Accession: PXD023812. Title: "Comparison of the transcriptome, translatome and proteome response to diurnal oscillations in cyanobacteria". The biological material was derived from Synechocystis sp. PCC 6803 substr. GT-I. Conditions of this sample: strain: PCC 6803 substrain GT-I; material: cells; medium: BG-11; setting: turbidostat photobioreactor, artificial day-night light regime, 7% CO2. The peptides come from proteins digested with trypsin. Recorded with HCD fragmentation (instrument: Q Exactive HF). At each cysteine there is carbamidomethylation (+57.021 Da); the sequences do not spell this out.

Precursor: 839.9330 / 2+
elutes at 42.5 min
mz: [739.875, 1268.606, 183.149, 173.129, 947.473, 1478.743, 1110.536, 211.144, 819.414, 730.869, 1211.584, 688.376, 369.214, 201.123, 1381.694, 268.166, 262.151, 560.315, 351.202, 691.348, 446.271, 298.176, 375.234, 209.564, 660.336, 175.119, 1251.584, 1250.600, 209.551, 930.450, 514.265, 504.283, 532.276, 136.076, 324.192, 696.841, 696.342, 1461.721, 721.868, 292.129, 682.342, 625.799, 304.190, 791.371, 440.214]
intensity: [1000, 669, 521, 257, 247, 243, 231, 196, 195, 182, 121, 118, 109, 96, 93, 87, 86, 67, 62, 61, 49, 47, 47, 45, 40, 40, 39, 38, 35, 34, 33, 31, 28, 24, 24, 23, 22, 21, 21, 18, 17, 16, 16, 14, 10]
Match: TVPIGTYQMQNALSR
Assignment confidence: almost certain
Chemical formula: C72H119N21O23S; Organism: Synechocystis sp.; Neutral mass: 1677.851 Da; Residues whose order the peaks leave open: T1-V2
Ions assigned:
175.119: y1
262.151: y2
375.234: y3
446.271: y4
560.315: y5
688.376: y6
819.414: y7
947.473: y8
1110.536: y9
1211.584: y10
1268.606: y11
1381.694: y12
691.348: y12++
1478.743: y13
739.875: y13++
201.123: b2
298.176: b3
930.450: y8-NH3
1250.600: y11-H2O
1251.584: y11-NH3
625.799: y11-H2O++
682.342: y12-H2O++
1461.721: y13-NH3
730.869: y13-H2O++
173.129: a2
183.149: internal PI-CO
211.144: internal PI
268.166: internal PIG
292.129: internal YQ
369.214: internal PIGT
532.276: internal PIGTY
660.336: internal PIGTYQ
136.076: imm(Y)